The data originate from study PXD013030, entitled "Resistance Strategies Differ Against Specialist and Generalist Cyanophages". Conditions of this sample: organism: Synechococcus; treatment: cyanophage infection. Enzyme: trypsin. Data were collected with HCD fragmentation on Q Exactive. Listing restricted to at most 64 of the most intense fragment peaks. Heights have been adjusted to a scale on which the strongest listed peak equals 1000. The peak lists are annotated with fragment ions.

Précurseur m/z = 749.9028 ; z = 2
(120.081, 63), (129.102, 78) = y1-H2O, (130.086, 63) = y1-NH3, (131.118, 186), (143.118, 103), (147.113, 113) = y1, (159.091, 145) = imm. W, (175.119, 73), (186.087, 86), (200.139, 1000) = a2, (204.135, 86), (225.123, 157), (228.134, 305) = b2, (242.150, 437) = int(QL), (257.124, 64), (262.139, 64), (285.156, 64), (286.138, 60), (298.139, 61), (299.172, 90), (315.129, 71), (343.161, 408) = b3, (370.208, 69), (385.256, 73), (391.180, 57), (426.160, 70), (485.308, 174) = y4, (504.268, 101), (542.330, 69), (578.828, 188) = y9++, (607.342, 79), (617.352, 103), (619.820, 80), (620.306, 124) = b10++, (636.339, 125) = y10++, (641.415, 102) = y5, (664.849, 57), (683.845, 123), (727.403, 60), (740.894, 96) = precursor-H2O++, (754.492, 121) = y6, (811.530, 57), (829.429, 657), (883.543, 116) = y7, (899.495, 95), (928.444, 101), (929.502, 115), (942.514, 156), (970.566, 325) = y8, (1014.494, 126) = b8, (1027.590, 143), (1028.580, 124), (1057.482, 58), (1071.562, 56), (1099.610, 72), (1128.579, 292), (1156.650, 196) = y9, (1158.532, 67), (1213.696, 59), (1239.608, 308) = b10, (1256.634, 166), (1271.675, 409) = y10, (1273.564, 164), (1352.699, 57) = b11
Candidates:
  (+57.02)-GLDWSELRPQLK [0.55]
Precursor neutral mass: 1497.791 Da